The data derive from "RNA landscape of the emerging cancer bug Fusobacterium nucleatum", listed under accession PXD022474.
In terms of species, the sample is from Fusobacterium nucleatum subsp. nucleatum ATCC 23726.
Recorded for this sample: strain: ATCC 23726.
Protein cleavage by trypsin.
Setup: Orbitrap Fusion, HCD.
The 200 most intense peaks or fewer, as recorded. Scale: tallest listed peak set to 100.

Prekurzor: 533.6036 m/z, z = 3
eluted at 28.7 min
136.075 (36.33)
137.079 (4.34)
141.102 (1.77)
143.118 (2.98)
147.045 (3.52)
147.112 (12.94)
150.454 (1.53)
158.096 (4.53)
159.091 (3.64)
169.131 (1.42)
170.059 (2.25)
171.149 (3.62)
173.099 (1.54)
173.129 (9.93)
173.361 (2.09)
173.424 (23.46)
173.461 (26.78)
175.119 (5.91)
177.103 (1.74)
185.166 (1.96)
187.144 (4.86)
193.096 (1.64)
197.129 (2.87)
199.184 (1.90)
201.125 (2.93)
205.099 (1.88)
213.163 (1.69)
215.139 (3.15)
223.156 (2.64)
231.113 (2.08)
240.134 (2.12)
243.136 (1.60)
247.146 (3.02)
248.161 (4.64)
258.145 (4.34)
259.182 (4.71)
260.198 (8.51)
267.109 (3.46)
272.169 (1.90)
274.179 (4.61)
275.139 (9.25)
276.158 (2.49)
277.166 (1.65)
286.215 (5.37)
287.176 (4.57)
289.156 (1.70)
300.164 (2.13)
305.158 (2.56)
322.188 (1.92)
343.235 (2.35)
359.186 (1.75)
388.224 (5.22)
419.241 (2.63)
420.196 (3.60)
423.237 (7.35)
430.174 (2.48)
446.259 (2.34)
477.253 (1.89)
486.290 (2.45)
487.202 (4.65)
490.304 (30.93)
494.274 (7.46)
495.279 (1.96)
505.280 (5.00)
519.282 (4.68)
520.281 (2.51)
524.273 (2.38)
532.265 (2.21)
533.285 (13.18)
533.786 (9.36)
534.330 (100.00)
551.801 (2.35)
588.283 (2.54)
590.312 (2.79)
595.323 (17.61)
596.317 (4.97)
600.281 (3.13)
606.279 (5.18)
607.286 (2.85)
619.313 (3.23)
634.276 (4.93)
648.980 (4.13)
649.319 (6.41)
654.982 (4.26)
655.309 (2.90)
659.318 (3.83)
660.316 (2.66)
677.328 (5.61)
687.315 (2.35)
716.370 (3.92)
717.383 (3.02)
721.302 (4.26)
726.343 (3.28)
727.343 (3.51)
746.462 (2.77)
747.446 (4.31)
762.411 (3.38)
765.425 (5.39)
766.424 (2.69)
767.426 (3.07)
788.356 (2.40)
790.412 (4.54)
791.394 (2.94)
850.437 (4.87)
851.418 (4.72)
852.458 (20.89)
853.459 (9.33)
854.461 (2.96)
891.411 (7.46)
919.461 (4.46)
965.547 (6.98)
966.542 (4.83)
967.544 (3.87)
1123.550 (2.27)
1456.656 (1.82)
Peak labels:
136.075: immonium Y
852.458: y8
595.323: y5
853.459: y8 isotope
494.274: y4
891.411: b8
423.237: y3
965.547: y9
175.119: y1
765.425: y7
634.276: b5
966.542: y9 isotope
158.096: y1-NH3
258.145: int(ISG)
137.079: immonium Y isotope
967.544: y9 2nd isotope
854.461: y8 2nd isotope
766.424: y7 isotope
305.158: y2-NH3
430.174: int(YEH)
551.801: y10++
240.134: int(ISG-H2O)
495.279: y4 isotope
322.188: y2
477.253: y4-NH3
205.099: b2
177.103: a2
289.156: y5-H2O++
Peptide call: FGYEHISGITATFR (confidence 99%)
Formula: C74H107N19O21; Mass error: +0.0 ppm; Bonds covered: 11 of 13; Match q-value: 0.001; From protein: Autotransporter beta-domain protein (HMPREF0397_1762, D5REX7); Protein positions: 1470-1483; Species: Fusobacterium nucleatum